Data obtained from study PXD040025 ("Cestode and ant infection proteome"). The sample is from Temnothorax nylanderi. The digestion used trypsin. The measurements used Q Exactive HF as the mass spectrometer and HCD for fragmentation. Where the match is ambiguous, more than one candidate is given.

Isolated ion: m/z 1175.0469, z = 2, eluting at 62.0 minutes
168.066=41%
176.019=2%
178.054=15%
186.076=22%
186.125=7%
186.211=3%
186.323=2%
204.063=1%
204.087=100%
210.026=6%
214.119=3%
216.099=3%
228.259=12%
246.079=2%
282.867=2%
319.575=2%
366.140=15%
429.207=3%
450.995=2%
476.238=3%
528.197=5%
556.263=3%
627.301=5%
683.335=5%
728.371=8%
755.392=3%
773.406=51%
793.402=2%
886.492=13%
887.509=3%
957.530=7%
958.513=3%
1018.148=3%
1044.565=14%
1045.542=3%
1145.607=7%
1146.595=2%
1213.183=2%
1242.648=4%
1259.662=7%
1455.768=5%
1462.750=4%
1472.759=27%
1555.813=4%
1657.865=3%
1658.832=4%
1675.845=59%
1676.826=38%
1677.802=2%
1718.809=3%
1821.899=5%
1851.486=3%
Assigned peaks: HexNAc-2H2O oxonium (168.066); HexNAc-H2O oxonium (186.076); a2 (186.125); HexNAc oxonium (204.087); b2 (214.119); int NT (216.099); HexHexNAc oxonium (366.140); b4 (429.207); y4 (476.238); Hex2HexNAc oxonium (528.197); int PSIEE (556.263); int PSIEEA (627.301); b7-NH3 (683.335); y7-H2O (755.392); y7 (773.406); y8 (886.492); y9 (957.530); y10 (1044.565); y11 (1145.607); y12 (1259.662); Y0 (1472.759); Y1 (1675.845); Y1+Fuc (1821.899)
Best hit: NVN[Glycan:HexNAc2Hex2Fuc1]TSALPSIEEAK [90%]
PTMs: an N-glycan of composition HexNAc2Hex2Fuc1 on N3 | Formula: C96H161N19O48 | Theoretical neutral mass: 2348.0741 Da | Precursor mass error: +2.2 ppm | Matched intensity: 74% | Neutral mass: 2348.079 Da